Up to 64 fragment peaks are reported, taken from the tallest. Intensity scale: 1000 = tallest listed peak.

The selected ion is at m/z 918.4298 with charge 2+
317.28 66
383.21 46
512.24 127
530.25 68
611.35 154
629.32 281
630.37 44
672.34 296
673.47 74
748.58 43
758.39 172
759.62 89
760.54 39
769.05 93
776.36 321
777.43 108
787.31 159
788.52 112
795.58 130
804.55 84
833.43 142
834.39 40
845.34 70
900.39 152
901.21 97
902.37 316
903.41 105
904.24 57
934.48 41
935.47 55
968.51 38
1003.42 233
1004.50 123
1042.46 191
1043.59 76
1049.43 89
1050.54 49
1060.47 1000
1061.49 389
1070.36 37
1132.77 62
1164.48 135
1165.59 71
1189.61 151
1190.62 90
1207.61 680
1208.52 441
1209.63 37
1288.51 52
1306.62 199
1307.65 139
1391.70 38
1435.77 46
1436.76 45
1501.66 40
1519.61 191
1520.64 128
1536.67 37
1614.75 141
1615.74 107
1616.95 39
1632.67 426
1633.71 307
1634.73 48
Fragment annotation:
- 1060.47: y10
- 1207.61: y11
- 1208.52: y11 13C
- 1632.67: b15
- 1061.49: y10 13C
- 776.36: b7
- 902.37: y8
- 1633.71: b15 13C
- 672.34: y6
- 629.32: b6
- 1003.42: y9
- 1306.62: y12
- 1042.46: y10-18
- 1519.61: b14
- 758.39: b7-18
- 787.31: y7
- 611.35: b6-18
- 1189.61: y11-18
- 833.43: b8
- 1614.75: b15-18
- 1307.65: y12 13C
- 1164.48: b11
- 795.58: y15-18^2
- 1520.64: b14 13C
- 512.24: b5-18
- 1004.50: y9 13C
- 777.43: b7 13C
- 1615.74: b15-18 13C
- 903.41: y8 13C
- 769.05: y14^2
- 1190.62: y11-18 13C
- 1049.43: b10
- 804.55: y15^2
- 1043.59: y10-18 13C
- 673.47: y6 13C
- 1165.59: b11 13C
- 530.25: b5
- 317.28: y3
- 1288.51: y12-18
- 1050.54: b10 13C
- 383.21: b4-18
- 1435.77: y13
- 1436.76: y13 13C
- 630.37: b6 13C
- 934.48: b9
- 1501.66: b14-18
- 834.39: b8 13C
- 1536.67: y14
Suggested sequence: DIATEVFGTDDPEEIGK [0.99]
Mods: none | Theoretical neutral mass: 1834.8473 Da | Precursor mass error: -1.2 ppm | Observed mass: 1834.845 Da

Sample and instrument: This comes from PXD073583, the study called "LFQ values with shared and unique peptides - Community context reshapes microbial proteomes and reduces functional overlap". Cell pellets sonicated, proteins separated by SDS-PAGE with in-gel digestion, or S-Trap plus basic pH reversed-phase fractionation for pairwise pellets; supernatants enriched with StrataClean beads then gel. C18 nanoLC, CID data-dependent MS/MS on LTQ Orbitrap, Velos Pro or Elite. Recorded for this sample: medium: YCFA medium. Proteolysis: trypsin. Method used for fragmentation: CID. Fragments were measured at unit resolution, so match them within 0.5 m/z.